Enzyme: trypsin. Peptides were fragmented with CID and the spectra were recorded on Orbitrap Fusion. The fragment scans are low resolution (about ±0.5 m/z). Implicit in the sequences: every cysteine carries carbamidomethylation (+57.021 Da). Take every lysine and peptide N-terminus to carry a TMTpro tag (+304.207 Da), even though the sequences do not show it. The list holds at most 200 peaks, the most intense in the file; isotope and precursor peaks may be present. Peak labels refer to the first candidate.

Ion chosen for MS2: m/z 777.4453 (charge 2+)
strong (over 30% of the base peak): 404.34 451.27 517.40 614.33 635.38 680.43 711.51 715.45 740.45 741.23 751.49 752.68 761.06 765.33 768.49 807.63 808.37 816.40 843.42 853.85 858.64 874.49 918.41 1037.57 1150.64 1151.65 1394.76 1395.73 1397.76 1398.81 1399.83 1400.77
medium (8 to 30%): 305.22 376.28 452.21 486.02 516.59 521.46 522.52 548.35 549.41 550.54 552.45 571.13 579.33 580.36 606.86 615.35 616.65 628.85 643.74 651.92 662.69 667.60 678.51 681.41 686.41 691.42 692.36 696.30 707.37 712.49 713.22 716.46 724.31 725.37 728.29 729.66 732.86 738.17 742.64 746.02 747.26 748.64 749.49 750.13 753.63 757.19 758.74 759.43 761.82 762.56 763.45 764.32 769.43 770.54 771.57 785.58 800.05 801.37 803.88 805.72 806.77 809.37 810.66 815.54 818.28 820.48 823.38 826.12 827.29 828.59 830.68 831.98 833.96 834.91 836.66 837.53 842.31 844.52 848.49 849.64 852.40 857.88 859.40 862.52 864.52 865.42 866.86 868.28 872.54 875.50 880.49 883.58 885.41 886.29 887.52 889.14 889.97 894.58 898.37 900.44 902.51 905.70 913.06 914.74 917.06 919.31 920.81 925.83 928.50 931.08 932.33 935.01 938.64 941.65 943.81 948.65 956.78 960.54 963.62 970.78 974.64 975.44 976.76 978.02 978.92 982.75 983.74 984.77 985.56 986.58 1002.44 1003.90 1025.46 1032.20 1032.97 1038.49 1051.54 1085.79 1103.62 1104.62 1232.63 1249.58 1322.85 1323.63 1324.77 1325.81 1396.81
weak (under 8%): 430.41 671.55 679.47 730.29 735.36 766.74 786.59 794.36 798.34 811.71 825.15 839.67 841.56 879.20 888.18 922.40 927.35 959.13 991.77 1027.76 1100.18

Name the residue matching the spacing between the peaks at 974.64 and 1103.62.
A difference of 128.98 is observed; it matches glutamate (E), residue mass 129.04.

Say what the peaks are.
| m/z | ion |
|---|---|
| 451.27 | y1 |
| 580.36 | y2 |
| 711.51 | y3 |
| 874.49 | y4 |
| 1037.57 | y5 |
| 1150.64 | y6 |
| 404.34 | b1 |
| 517.40 | b2 |
| 680.43 | b3 |
| 843.42 | b4 |
| 974.64 | b5 |
| 1103.62 | b6 |
| 376.28 | a1 |
| 768.49 | precursor-H2O^2 |
| 452.21 | y1+i |
| 681.41 | b3+i |
| 712.49 | y3+i |
| 844.52 | b4+i |
| 875.50 | y4+i |
| 975.44 | b5+i |
| 1038.49 | y5+i |
| 1104.62 | b6+i |
| 1151.65 | y6+i |

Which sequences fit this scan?
VLYYMEK
Certainty: firm
Also possible: -

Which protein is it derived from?
Lipolysis-stimulated lipoprotein receptor (LSR, Q86X29), residues 404 to 410.

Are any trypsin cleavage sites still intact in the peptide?
No.

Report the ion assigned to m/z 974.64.
It is b5 at m/z 974.64: the first 5 residues (VLYYM), charge 1+.

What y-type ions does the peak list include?
y1, y2, y3, y4, y5 and y6.